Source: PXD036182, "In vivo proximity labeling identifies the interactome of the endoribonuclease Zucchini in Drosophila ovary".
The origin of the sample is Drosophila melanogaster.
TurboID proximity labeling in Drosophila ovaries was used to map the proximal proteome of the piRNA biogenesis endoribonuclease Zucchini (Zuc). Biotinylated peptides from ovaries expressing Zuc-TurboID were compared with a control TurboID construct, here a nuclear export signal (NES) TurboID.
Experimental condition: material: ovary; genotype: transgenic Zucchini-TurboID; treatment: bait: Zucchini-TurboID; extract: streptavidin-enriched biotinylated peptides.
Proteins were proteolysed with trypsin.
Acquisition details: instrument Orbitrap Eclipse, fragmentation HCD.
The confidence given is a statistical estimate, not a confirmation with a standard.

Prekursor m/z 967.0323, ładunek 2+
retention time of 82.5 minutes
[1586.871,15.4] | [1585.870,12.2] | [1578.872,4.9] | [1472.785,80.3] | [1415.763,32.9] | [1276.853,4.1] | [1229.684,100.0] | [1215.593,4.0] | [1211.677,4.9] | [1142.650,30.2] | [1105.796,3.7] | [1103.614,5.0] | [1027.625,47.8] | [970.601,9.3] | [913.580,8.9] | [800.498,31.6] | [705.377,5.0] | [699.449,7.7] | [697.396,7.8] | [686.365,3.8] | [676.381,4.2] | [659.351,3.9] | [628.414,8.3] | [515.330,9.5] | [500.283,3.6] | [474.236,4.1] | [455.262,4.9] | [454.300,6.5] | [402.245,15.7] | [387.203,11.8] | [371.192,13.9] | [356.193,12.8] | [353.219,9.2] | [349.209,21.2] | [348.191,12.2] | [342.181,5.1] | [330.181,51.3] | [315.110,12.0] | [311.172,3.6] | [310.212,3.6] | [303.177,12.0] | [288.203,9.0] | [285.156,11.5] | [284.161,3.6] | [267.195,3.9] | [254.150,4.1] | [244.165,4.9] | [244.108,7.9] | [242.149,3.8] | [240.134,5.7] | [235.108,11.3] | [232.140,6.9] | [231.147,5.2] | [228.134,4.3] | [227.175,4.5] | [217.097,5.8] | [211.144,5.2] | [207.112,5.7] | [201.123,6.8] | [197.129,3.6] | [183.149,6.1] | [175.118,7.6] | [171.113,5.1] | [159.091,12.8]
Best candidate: FSILGWSDGGITALIVAGR
Chance of being right: 99%
Mods: none; Chemical formula: C89H141N23O25; Monoisotopic mass: 1932.0469 Da; Precursor mass error: +1.6 ppm; Matched intensity: 73%; Cleavages seen: 17 of 18; Neutral mass: 1932.050 Da; Order not shown by the fragments: F1-S2
Assignments: 1229.684: y13, 1472.785: y15, 330.181: b3-H2O, 1027.625: y11, 1415.763: y14, 800.498: y8, 1142.650: y12, 402.245: y4, 1586.871: y16 13C, 159.091: imm. W, 1585.870: y16, 348.191: b3, 303.177: y3, 235.108: b2, 515.330: y5, 970.601: y10, 913.580: y9, 628.414: y6, 244.108: int GW, 699.449: y7, 175.118: y1, 232.140: y2, 201.123: int SI, 217.097: b2-H2O, 207.112: a2, 171.113: int LG, 1211.677: y13-H2O, 227.175: int IL, 228.134: int GGI, 686.365: b6-H2O, 500.283: b5-H2O